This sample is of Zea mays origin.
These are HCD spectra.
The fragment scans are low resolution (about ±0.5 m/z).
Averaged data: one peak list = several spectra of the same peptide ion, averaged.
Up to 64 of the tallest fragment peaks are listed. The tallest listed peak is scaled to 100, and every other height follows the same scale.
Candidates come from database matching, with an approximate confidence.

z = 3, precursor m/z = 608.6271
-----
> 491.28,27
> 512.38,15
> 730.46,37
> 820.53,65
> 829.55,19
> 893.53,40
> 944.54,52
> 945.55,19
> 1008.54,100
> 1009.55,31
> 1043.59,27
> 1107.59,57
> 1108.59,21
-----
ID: LLSGTNMVDYAM(+15.99)DIHK (confidence 90%)
Monoisotopic mass: 1822.8594 Da
Marked peaks: y4 = 512.38; y6 = 730.46; y7 = 893.53; y8 = 1008.54; y8 iso1 = 1009.55; y9 = 1107.59; y9 iso1 = 1108.59